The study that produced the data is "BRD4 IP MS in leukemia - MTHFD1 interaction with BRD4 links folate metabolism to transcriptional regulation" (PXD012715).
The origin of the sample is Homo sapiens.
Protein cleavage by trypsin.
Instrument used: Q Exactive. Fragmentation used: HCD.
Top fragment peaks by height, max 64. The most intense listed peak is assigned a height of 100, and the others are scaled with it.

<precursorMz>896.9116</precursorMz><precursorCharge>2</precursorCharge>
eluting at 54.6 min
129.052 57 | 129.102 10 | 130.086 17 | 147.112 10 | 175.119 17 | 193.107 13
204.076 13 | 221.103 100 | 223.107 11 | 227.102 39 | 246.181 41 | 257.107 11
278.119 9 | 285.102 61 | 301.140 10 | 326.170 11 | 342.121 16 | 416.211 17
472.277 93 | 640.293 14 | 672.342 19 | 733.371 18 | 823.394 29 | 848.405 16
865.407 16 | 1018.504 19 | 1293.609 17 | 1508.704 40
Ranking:
#1 M(ox)HGGTGFAGIDSSSPEVK | 98%
PTMs: oxidation on M1
Formula: C75H117N21O28S
Error: -0.6 ppm
Backbone bonds with an ion: 9 of 17
Taxon: Homo sapiens
Order not fixed by the main ion series: G4-A8, G9-I10, P15-E16
What each peak is: y1-H2O at 129.102; y1-NH3 at 130.086; y1 at 147.112; b2-CH4SO at 221.103; internal-PE at 227.102; y2 at 246.181; a2 at 257.107; b2 at 285.102; internal-PEV at 326.170; b3 at 342.121; y4 at 472.277; y7 at 733.371; y17++ at 823.394; y8 at 848.405; y10 at 1018.504; y16 at 1508.704